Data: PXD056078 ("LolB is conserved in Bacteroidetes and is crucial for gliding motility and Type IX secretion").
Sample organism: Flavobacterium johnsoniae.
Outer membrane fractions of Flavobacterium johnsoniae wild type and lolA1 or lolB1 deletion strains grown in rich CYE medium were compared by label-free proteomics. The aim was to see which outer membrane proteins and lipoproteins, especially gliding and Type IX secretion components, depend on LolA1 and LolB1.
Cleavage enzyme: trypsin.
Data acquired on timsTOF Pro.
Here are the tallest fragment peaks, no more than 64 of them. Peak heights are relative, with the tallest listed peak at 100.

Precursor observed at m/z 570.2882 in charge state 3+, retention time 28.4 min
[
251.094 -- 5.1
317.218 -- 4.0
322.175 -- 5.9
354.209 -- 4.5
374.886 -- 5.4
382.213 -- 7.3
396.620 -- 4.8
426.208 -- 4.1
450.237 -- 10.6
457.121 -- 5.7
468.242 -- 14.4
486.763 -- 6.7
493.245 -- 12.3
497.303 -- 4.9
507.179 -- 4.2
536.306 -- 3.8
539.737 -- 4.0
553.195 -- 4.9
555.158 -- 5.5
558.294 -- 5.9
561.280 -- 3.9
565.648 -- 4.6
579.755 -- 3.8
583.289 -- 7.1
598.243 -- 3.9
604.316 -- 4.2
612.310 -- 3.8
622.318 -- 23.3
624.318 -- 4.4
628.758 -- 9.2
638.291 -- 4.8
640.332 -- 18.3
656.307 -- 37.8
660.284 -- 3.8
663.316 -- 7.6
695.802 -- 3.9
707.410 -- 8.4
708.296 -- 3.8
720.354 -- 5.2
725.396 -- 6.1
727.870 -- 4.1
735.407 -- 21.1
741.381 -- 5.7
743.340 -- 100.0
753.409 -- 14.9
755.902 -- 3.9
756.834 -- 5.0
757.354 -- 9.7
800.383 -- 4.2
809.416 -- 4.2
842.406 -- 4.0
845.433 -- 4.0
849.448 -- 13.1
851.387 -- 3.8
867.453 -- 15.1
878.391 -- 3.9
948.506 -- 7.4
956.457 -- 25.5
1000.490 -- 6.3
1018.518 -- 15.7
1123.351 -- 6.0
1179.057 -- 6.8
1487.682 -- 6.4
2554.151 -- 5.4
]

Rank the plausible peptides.
  EVKEPGINVSYMNTK	99%

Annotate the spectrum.
468.242 [b4-H2O]; 493.245 [y4]; 612.310 [y11++]; 622.318 [b6-H2O]; 638.291 [y5-H2O]; 640.332 [b6]; 656.307 [y5]; 735.407 [b7-H2O]; 743.340 [y6]; 753.409 [b7]; 842.406 [y7]; 849.448 [b8-H2O]; 867.453 [b8]; 948.506 [b9-H2O]; 956.457 [y8]

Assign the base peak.
The ion y6 gives the peak at m/z 743.340; it corresponds to the last 6 residues (SYMNTK), charge 1+.